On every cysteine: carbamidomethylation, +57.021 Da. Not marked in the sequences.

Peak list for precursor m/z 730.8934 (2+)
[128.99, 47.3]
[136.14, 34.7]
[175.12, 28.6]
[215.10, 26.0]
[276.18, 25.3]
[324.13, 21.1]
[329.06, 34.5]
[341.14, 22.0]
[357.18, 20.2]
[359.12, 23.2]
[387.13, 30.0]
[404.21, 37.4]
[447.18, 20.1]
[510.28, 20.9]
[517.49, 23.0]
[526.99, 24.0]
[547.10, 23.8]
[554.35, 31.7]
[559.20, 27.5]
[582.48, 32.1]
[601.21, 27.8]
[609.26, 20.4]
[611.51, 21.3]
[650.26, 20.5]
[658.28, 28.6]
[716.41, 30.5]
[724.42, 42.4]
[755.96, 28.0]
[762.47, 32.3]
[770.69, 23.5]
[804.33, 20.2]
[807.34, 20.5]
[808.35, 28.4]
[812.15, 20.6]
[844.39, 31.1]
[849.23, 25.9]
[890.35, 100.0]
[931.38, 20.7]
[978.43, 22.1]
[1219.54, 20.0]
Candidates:
- KICQSLNLVEEK, good
Modified residues: only the fixed ones
Calculated mass: 1459.7705 Da
Bond coverage: 3 of 11
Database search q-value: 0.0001
Protein's organism: Trichodesmium erythraeum
Order taken from the database: K1-I2, C3-Q4, S5-E10, E11-K12
What each peak is: 128.99 = y1-H2O+, 276.18 = y2+, 387.13 = y3-H2O+, 844.39 = y7+ or b7+, 931.38 = y8+, 1219.54 = y10+

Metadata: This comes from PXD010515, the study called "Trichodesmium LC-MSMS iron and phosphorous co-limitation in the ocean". The biological material was derived from Trichodesmium erythraeum IMS101. Recorded for this sample: strain: IMS101. Enzyme used for proteolysis: trypsin. Data were collected on Orbitrap Fusion. Fragment m/z values are accurate only to about 0.5.